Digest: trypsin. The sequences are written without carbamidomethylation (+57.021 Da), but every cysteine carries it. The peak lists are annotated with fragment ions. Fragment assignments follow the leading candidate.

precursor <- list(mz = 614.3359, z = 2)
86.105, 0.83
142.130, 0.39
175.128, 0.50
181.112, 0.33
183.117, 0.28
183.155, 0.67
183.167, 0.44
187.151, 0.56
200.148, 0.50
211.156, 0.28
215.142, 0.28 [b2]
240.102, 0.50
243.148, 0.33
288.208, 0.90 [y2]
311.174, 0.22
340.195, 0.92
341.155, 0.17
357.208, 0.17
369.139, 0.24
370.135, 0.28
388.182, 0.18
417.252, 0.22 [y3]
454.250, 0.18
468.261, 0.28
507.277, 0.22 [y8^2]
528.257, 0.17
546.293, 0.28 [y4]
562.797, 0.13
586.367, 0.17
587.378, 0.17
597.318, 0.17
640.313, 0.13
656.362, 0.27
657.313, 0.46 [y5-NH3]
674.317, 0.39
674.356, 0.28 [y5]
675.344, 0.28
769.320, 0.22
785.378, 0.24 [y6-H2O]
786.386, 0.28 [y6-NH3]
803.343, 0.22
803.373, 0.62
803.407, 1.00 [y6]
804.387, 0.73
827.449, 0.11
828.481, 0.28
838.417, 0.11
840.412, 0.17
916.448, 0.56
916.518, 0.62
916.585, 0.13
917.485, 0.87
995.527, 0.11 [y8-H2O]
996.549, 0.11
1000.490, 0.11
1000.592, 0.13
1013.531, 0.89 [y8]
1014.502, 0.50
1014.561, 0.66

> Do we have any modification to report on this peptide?
No, nothing to report.

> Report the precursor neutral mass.
That works out to 1226.657 Da: (m/z − 1.00728) × 2.

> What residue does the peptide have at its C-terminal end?
Arginine, R.

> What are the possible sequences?
LTPLEQEELR
Match probability: 99%
Other candidates: none

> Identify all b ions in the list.
b2.

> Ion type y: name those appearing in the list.
y2, y3, y4, y5, y6 and y8.

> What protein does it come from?
Protein translocase subunit SecD (secD, O26074, Helicobacter pylori), residues 127 to 136.